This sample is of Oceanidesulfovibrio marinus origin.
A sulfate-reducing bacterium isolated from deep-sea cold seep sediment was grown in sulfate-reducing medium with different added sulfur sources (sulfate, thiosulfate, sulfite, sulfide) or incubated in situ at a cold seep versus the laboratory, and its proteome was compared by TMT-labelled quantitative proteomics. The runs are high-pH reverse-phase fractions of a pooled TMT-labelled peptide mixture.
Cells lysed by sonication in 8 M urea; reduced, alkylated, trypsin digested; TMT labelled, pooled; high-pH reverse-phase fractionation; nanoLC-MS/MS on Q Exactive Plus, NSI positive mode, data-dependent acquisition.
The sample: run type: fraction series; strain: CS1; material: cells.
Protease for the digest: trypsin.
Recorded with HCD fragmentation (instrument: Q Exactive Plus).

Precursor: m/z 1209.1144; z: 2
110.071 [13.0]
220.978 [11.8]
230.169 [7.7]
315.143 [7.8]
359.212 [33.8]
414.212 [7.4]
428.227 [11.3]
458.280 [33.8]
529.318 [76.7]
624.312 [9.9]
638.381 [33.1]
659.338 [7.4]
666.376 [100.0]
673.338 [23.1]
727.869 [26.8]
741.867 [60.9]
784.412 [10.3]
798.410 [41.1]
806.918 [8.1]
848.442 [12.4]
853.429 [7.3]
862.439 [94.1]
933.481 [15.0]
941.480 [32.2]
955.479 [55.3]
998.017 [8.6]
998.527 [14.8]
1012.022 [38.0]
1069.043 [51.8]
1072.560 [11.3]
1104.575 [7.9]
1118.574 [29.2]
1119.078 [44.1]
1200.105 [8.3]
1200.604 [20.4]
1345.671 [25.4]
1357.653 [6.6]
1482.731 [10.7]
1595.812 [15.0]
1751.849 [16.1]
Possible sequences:
- (+229.16)-EVAHPNTTEHHIQWINVY: 99%
Elemental formula: C107[13C]4H162N29[15N]O31 | Monoisotopic mass: 2416.2127 Da | Mass error: +0.6 ppm | Matched intensity: 84% | Bond coverage: 12 of 17 | Neutral mass: 2416.214 Da | Specificity: one end was not made by the enzyme | Order not shown by the fragments: P5-H10
Peaks accounted for: H immonium (110.071); intact tag (230.169); internal-QW (315.143); b1 (359.212); internal-WIN (414.212); internal-IQW (428.227); b2 (458.280); b3 (529.318); a4 (638.381); b4 (666.376); b10^2 (673.338); b11^2 (741.867); b12^2 (798.410); b13-H2O^2 (853.429); b13^2 (862.439); b14^2 (955.479); b15^2 (1012.022); b16^2 (1069.043); y8 (1072.560); b17^2 (1118.574); b17^2 iso1 (1119.078); parent-H2O^2 (1200.105); parent-NH3^2 (1200.604); b10 (1345.671); b11 (1482.731); b12 (1595.812); y14 (1751.849)